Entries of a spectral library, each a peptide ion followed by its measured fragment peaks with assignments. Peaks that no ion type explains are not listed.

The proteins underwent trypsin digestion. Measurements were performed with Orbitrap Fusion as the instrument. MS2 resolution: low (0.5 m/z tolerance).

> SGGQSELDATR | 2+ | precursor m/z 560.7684
276.16 -> 8 [y2],
330.15 -> 15 [b4],
347.21 -> 16 [y3],
417.14 -> 9 [b5],
444.22 -> 11 [y4-H2O],
451.43 -> 7 [y8-H2O²⁺],
460.32 -> 12 [y8²⁺],
462.23 -> 29 [y4],
463.23 -> 7 [y4 iso1],
488.83 -> 12 [y9²⁺],
528.22 -> 11 [b6-H2O],
546.20 -> 11 [b6],
551.41 -> 100 [parent-H2O²⁺],
575.29 -> 35 [y5],
576.28 -> 13 [y5 iso1],
659.25 -> 10 [b7],
704.38 -> 24 [y6],
705.35 -> 9 [y6 iso1],
774.38 -> 19 [b8],
791.39 -> 57 [y7],
792.42 -> 29 [y7 iso1]
ID confidence: 99%